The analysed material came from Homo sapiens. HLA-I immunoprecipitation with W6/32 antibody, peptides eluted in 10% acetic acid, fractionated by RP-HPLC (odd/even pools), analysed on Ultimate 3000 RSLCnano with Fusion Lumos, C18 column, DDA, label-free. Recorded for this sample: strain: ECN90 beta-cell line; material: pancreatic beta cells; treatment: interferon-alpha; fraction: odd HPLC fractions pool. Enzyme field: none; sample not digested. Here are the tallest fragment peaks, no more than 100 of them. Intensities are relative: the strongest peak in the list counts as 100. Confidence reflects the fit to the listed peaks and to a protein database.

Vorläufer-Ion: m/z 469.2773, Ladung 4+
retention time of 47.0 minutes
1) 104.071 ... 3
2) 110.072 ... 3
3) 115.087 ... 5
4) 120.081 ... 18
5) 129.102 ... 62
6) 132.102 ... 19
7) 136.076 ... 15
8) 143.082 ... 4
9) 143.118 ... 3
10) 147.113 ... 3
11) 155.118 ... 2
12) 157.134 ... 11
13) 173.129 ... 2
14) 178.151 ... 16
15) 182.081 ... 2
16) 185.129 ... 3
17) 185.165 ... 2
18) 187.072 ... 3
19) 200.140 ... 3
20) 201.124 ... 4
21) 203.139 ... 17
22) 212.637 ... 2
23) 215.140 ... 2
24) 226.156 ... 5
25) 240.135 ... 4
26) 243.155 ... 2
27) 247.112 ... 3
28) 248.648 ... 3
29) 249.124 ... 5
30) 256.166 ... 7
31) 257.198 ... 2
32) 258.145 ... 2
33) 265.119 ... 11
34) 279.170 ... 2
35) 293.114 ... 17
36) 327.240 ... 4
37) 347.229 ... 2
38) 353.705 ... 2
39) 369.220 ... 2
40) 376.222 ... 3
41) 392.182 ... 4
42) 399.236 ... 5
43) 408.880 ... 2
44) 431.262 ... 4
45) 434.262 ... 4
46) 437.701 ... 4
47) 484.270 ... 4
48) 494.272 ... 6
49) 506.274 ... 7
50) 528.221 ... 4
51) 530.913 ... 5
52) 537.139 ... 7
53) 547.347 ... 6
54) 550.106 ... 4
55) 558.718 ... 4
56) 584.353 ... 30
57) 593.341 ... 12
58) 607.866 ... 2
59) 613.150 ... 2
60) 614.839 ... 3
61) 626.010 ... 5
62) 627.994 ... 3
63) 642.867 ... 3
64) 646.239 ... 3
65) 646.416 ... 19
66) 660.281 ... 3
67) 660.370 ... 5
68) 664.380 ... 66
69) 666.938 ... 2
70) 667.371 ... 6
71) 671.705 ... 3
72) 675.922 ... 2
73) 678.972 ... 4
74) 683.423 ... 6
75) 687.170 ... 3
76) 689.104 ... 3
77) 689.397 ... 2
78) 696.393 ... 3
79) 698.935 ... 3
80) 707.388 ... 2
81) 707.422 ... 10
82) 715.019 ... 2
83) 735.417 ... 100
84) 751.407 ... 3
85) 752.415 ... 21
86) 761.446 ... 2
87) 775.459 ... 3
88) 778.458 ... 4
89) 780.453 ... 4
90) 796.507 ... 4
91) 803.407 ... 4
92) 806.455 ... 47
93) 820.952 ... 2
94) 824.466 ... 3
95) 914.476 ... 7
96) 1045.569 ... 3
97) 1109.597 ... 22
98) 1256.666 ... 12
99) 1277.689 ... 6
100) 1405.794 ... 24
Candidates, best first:
* KVRYVVSKASVQTQPAI, fairly high
PTMs: none; Elemental formula: C84H144N24O24; Calculated monoisotopic mass: 1873.0785 Da; Explained intensity: 18%; Backbone bonds with an ion: 5 of 16; Protein's organism: Homo sapiens; Measured neutral mass: 1873.080 Da
Annotation: y1 132.102, imm. Y 136.076, y2-H2O 185.129, y2 203.139, y12++ 614.839, b5 646.416, y13++ 664.380, y9 914.476